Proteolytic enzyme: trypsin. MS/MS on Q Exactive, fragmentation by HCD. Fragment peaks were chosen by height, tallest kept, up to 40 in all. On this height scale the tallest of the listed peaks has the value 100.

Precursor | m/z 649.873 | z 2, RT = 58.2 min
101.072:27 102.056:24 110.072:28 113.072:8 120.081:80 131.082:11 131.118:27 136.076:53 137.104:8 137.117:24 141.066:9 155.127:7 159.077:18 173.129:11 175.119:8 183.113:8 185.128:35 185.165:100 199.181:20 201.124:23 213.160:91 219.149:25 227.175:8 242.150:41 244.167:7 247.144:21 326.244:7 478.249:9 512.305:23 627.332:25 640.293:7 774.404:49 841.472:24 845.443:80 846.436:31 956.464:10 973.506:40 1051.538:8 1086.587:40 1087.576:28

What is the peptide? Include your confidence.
{"VLLQAFDVVER[Label:13C(6)15N(4)]": "99%"}

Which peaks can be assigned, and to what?
mz,ion
101.07,Q immonium
102.06,E immonium
120.08,F immonium
185.13,y1
185.17,a2
199.18,int. LL-CO
213.16,b2
227.18,int. LL
242.15,int. LQ
326.24,b3
478.25,y8-H2O++
512.31,y4
627.33,y5
774.40,y6
845.44,y7
956.46,y8-NH3
973.51,y8
1086.59,y9

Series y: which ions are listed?
y1, y4, y5, y6, y7, y8 and y9.

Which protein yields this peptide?
TGF-beta-activated kinase 1 and MAP3K7-binding protein 1 (TAB1, Q15750, Homo sapiens), residues 105 to 115.